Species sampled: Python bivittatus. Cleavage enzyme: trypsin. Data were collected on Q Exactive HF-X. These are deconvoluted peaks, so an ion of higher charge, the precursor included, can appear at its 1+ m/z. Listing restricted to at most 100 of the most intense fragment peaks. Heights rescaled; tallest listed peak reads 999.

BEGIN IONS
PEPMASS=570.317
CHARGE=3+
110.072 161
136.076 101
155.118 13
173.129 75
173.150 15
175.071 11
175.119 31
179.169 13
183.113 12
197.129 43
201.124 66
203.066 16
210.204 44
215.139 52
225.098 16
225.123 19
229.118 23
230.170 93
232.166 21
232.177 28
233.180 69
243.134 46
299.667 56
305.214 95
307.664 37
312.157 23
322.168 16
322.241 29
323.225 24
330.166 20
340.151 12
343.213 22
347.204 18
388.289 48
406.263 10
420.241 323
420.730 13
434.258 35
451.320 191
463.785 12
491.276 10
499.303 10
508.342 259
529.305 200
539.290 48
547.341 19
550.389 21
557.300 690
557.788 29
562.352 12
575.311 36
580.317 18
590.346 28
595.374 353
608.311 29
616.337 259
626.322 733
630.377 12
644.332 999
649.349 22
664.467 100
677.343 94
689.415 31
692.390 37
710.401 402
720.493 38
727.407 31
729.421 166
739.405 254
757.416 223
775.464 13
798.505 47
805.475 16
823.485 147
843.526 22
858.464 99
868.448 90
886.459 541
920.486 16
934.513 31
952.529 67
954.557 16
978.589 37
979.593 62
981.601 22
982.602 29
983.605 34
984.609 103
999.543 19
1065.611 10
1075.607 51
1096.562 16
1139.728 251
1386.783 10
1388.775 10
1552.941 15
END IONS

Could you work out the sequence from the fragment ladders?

Precursor m/z 570.317, charge 3+, neutral mass 1707.929 Da.

y series, read from the C-terminus, beginning at water plus a proton (19.018):
y1 451.320: +432.302 = K(+304.21)
y2 508.342: +57.022 = G
y3 595.374: +87.032 = S
y4 710.401: +115.027 = D
y5 823.485: +113.084 = L/I
y6 952.529: +129.044 = E
y7 1065.611: +113.082 = L/I
Spacing between the final y ion and MH+: 643.33 = a gap of unknown composition

b ladder (N-terminus first), start = proton (1.007):
b1 420.241: +419.234 = D with the terminal +304.21
b2 557.300: +137.059 = H
b3 644.332: +87.032 = S
b4 757.416: +113.084 = L/I
b5 886.459: +129.043 = E
b6 999.543: +113.084 = L/I

Match = (+304.21)-DHSLEIDSGK(+304.21), mass (calc.) = 1707.929 Da. Note that the steps do not separate L from I.

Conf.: confident
Fragment assignments: 110.072 = imm(H); 173.129 = internal-SL-CO; 175.071 = internal-DS-CO; 183.113 = internal-SL-H2O; 201.124 = internal-SL; 203.066 = internal-DS; 215.139 = internal-LE-CO; 225.098 = internal-HS; 225.123 = internal-LE-H2O; 229.118 = internal-ID; 243.134 = internal-LE; 305.214 = cleaved tag; 312.157 = internal-SLE-H2O; 330.166 = internal-SLE; 420.241 = b1; 451.320 = y1; 508.342 = y2; 529.305 = a2; 539.290 = b2-H2O; 557.300 = b2; 557.788 = b7²⁺; 595.374 = y3; 616.337 = a3; 626.322 = b3-H2O; 644.332 = b3; 692.390 = y4-H2O; 710.401 = y4; 729.421 = a4; 739.405 = b4-H2O; 757.416 = b4; 805.475 = y5-H2O; 823.485 = y5; 858.464 = a5; 868.448 = b5-H2O; 886.459 = b5; 934.513 = y6-H2O; 952.529 = y6; 999.543 = b6; 1065.611 = y7; 1096.562 = b7-H2O